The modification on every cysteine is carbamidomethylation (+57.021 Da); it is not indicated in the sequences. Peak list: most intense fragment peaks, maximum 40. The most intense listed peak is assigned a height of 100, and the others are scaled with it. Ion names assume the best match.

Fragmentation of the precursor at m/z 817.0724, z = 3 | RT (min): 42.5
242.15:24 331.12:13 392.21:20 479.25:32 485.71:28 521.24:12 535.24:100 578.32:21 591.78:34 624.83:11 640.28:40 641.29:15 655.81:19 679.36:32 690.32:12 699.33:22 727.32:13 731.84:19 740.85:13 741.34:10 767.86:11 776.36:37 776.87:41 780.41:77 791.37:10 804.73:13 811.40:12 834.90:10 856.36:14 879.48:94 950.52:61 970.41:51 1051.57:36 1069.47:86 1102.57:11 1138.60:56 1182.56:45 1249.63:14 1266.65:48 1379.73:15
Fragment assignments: {"392.21": "y_4", "479.25": "y_5 +S", "578.32": "y_6 +V", "679.36": "y_7 +T", "780.41": "y_8 +T", "879.48": "y_9 +V", "950.52": "y_10 +A", "1051.57": "y_11 +T", "1138.60": "y_12 +S", "1266.65": "y_13 +Q", "1379.73": "y_14 +I", "727.32": "b_7", "856.36": "b_8 +E", "970.41": "b_9 +N", "485.71": "b_9++", "1069.47": "b_10 +V", "535.24": "b_10++", "1182.56": "b_11 +I", "591.78": "b_11++", "655.81": "b_12++ +Q", "699.33": "b_13++ +S", "834.90": "b_16++ +TAV", "1249.63": "y_13-NH3", "624.83": "y_13-H2O++", "690.32": "b_13-H2O++", "740.85": "b_14-H2O++", "741.34": "b_14-NH3++", "776.36": "b_15-H2O++", "242.15": "internal IQ", "331.12": "internal SEN", "776.87": "b_15-H2O++ isotope"}
Interpretation: HANSMVSENVIQSTAVTTVSSGTK picked at isotope +1
ID confidence: 0.90
Molecular formula: C100H170N30O39S; Monoisotopic mass: 2447.1962 Da; Bonds covered: 14 of 23; Protein match: Aminoacyl tRNA synthase complex-interacting multifunctional protein 1 (AIMP1, Q12904); Residues: 87-110; Protein's organism: Homo sapiens; Residues whose order the peaks leave open: H1-S7, S21-K24

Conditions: The sample under study is from Homo sapiens. The data were collected using HCD fragmentation.